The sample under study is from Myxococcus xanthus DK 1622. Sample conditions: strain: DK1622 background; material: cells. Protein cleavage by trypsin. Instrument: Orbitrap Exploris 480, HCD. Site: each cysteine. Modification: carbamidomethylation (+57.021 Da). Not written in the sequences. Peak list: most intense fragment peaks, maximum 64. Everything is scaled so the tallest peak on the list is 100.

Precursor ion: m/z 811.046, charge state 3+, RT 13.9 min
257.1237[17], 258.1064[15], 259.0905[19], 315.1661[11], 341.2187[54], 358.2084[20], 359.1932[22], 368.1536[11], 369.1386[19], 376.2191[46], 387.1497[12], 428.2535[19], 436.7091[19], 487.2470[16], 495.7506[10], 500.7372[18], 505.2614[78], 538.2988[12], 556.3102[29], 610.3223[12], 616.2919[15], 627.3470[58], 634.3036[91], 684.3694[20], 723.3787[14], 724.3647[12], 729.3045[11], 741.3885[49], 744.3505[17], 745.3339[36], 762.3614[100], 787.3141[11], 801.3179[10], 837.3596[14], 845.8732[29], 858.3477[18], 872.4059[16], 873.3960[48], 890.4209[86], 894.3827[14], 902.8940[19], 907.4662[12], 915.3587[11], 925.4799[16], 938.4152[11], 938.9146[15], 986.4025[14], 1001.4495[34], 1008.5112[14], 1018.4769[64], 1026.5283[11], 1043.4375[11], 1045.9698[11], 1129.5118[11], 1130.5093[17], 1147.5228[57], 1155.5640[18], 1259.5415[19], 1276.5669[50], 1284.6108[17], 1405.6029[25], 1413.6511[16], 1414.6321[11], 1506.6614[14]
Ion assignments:
257.1237	internal QQ
258.1064	internal EQ
259.0905	internal EE
315.1661	internal QVS
341.2187	b3
358.2084	y3-H2O
359.1932	y3-NH3
369.1386	internal EEQ-H2O
376.2191	y3
387.1497	internal EEQ
428.2535	b4
436.7091	y7-H2O^2
487.2470	y4-H2O
500.7372	y8-H2O^2
505.2614	y4
538.2988	b5-H2O
556.3102	b5
610.3223	b6-NH3
616.2919	y5-H2O
627.3470	b6
634.3036	y5
684.3694	b7
723.3787	b8-H2O
724.3647	b8-NH3
741.3885	b8
744.3505	y6-H2O
745.3339	y6-NH3
762.3614	y6
837.3596	y14-NH3^2
845.8732	y14^2
872.4059	y7-H2O
873.3960	y7-NH3
890.4209	y7
894.3827	y16-NH3^2
902.8940	y16^2
907.4662	b10-H2O
925.4799	b10
938.4152	y17^2
938.9146	y17^2 isotope
1001.4495	y8-NH3
1008.5112	b11-H2O
1018.4769	y8
1026.5283	b11
1045.9698	y19^2
1129.5118	y9-H2O
1130.5093	y9-NH3
1147.5228	y9
1155.5640	b12
1259.5415	y10-NH3
1276.5669	y10
1284.6108	b13
1405.6029	y11
1413.6511	b14
1506.6614	y12
Best hit: LQVSQAGGPSTEEEQQQEEQTK
Confidence: very high
Modifications: none; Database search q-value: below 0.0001; Protein: Biopolymer transport protein, ExbD/TolR family (MXAN_6861, Q1CX95); Position in protein: 49-70; Species: Myxococcus xanthus; Neutral mass: 2430.116 Da; Residues the ladder does not order: L1-V3, P9-S10, Q20-K22